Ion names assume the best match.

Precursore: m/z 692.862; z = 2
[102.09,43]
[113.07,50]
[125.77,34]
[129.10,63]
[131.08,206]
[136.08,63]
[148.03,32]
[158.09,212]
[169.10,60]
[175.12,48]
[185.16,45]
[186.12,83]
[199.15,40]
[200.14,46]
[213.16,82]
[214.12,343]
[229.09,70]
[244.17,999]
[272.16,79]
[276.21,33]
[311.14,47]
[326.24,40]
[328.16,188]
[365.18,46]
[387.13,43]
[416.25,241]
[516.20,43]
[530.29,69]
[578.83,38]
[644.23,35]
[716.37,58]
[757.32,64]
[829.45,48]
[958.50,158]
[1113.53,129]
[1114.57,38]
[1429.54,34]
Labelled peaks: 416.25 (y4); 530.29 (y5); 716.37 (y6); 829.45 (y7); 958.50 (y8); 214.12 (b2); 328.16 (b3); 129.10 (y1-H2O); 200.14 (y2-H2O); 311.14 (b3-NH3); 186.12 (a2)
Matches:
1. VNNVELWNPTAK 0.99
Modifications: none
Monoisotopic mass: 1383.7147 Da
Cleavages seen: 7 of 11
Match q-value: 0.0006
Observed mass: 1383.709 Da

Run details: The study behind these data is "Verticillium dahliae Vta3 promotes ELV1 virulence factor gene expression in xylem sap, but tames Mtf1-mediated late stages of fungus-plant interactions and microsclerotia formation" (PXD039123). Derived from Verticillium dahliae JR2. The sample: strain: JR2; material: mycelium; medium: potato dextrose medium; time: 5 days growth; extract: GFP-Trap pull-down eluate. Proteolysis: trypsin. The mass spectrometer used for acquisition was Q Exactive HF. The peak lists were processed by MaxQuant, which moves fragments of known charge to their 1+ m/z.